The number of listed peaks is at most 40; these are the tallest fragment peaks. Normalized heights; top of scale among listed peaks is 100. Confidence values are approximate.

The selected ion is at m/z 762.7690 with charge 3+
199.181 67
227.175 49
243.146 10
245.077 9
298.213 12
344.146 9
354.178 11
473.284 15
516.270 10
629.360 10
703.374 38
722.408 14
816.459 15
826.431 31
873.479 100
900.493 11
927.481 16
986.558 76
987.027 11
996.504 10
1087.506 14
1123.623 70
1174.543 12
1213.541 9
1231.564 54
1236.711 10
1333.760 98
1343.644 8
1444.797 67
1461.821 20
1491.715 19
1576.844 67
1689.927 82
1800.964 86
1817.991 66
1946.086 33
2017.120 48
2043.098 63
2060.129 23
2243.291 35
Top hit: LLAK[+43.0058]QIDQPLHLGITEAGGLR
Probability: 0.90
Modifications: carbamylation on K4
Elemental formula: C101H172N30O30
Explained intensity: 75%
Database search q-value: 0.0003
Protein: 4-hydroxy-3-methylbut-2-en-1-yl diphosphate synthase (flavodoxin) (ispG, A0AB37VL65)
Protein's organism: Enterobacter cloacae
Order not fixed by the main ion series: T15-E16, A17-R21
Assigned peaks: y5+ = 473.284, y7+ = 703.374, y8+ = 816.459, y9+ = 873.479, y10+ = 986.558, y11+ = 1123.623, y12+ = 1236.711, y13+ = 1333.760, y14+ = 1461.821, y15+ = 1576.844, y16+ = 1689.927, y17+ = 1817.991, y19+ = 2060.129, b2+ = 227.175, b3+ = 298.213, y14-NH3+ = 1444.797, y14-H2O++ = 722.408, y17-NH3+ = 1800.964, y17-H2O++ = 900.493, y19-NH3+ = 2043.098, a2+ = 199.181, int. AK[+43.0058] = 243.146

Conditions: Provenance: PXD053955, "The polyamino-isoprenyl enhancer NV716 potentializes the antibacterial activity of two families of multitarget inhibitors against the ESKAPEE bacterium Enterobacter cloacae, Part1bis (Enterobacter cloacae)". Sampled organism(s): Enterobacter cloacae. Experimental condition: strain: ATCC 23355; material: cell lysate; extract: streptavidin enrichment of click-labelled proteins. The proteins had been digested by trypsin. Note that the instrument was Q Exactive Plus. Processing: isotope clusters collapsed and converted to charge 1; other peaks left as measured.